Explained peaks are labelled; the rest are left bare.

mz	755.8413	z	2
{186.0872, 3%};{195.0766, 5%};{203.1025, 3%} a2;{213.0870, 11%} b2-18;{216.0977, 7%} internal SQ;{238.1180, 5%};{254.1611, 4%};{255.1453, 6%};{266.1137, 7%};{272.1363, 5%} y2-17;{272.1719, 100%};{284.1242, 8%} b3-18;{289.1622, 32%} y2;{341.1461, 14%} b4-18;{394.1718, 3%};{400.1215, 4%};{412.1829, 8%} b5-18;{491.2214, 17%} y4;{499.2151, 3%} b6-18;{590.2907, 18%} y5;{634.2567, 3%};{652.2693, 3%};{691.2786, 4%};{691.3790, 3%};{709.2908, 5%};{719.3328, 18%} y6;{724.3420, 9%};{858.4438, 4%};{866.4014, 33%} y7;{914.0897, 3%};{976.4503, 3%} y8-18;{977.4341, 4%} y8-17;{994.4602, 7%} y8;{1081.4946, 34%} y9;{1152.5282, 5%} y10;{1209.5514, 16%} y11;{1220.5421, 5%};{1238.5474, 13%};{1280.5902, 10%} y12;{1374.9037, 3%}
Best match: ETAGASQFEVSDNR [firm]
Precursor error: -1.0 ppm
Bonds covered: 10 of 13
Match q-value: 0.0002
Protein match: ThiH protein (thiH, Q8KEJ2)
Protein's organism: Chlorobaculum tepidum
Precursor neutral mass: 1509.668 Da

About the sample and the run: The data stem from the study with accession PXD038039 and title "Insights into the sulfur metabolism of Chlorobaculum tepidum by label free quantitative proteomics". Species: Chlorobaculum tepidum TLS. Sample details: material: extracellular sulfur globules; time: 40 hours post incubation. The peptides come from proteins digested with trypsin. The fragmentation method was HCD.